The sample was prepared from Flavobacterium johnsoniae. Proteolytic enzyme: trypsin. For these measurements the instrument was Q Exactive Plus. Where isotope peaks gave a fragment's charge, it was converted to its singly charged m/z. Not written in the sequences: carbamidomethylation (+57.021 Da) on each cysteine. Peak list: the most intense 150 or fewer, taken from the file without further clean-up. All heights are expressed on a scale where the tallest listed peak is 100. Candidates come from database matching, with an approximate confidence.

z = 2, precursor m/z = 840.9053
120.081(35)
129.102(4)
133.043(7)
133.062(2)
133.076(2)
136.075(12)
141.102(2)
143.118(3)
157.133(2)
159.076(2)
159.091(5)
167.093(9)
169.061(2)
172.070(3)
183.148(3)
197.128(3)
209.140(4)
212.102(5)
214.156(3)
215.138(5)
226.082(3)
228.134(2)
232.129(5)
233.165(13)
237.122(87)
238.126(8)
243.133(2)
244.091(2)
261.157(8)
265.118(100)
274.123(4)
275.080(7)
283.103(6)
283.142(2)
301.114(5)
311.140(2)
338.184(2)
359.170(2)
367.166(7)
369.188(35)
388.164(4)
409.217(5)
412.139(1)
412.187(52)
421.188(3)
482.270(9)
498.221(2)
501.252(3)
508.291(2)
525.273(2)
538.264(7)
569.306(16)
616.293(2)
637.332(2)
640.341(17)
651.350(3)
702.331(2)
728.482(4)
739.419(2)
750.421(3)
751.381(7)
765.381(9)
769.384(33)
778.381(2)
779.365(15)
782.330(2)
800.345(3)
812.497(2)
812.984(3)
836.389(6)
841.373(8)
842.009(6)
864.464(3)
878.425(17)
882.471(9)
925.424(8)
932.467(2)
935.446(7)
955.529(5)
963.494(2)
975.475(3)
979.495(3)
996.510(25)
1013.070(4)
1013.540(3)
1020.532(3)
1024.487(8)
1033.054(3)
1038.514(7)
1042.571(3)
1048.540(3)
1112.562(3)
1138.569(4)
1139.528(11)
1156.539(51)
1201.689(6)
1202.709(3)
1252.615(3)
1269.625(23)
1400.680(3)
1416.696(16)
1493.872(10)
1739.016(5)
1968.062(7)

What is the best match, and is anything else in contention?
- TYFLCNLEASLHVN (99%)

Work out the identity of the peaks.
133.062,y1
232.129,y2
369.188,y3
482.270,y4
569.306,y5
640.341,y6
769.384,y7
882.471,y8
996.510,y9
1156.539,y10
1269.625,y11
1416.696,y12
265.118,b2
412.187,b3
525.273,b4
751.381,y7-18
864.464,y8-18
979.495,y9-17
237.122,a2
159.076,internal AS
215.138,internal LE-28
228.134,internal NL
243.133,internal LE
274.123,internal LC
275.080,internal CN
283.142,internal YF-28
311.140,internal YF
338.184,internal SLH
388.164,internal LCN
409.217,internal ASLH
421.188,internal FLC
501.252,internal LCNL
120.081,imm F
133.043,imm C(cam)
136.075,imm Y
238.126,a2+i

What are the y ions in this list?
y1, y2, y3, y4, y5, y6, y7, y8, y9, y10, y11 and y12.